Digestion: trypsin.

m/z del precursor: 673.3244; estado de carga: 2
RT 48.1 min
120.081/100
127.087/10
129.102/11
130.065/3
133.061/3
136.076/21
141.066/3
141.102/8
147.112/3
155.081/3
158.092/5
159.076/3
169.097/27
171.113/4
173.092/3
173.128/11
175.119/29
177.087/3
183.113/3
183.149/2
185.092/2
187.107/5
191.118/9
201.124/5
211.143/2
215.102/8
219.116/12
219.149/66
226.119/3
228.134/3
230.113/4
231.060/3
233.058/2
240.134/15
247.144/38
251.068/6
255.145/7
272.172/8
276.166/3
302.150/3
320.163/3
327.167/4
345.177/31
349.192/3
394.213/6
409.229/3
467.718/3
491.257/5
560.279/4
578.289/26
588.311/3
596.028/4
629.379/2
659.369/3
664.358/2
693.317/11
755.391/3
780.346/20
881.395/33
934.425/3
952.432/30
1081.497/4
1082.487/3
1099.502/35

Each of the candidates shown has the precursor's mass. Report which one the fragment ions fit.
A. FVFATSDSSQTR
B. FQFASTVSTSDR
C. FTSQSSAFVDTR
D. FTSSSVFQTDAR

Candidate A: FVFATSDSSQTR. Matched b and y ions by option: 11 for A, 1 for B, 2 for C and 1 for D.

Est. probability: 0.99
Fragment ions: {"175.119": "y1", "276.166": "y2", "491.257": "y4", "578.289": "y5", "693.317": "y6", "780.346": "y7", "881.395": "y8", "952.432": "y9", "1099.502": "y10", "247.144": "b2", "394.213": "b3", "158.092": "y1-17", "560.279": "y5-18", "934.425": "y9-18", "467.718": "y9-18^2+", "1081.497": "y10-18", "219.149": "a2", "155.081": "int AT-18", "173.092": "int AT", "230.113": "int QT", "302.150": "int FAT-18", "320.163": "int FAT", "120.081": "immonium F"}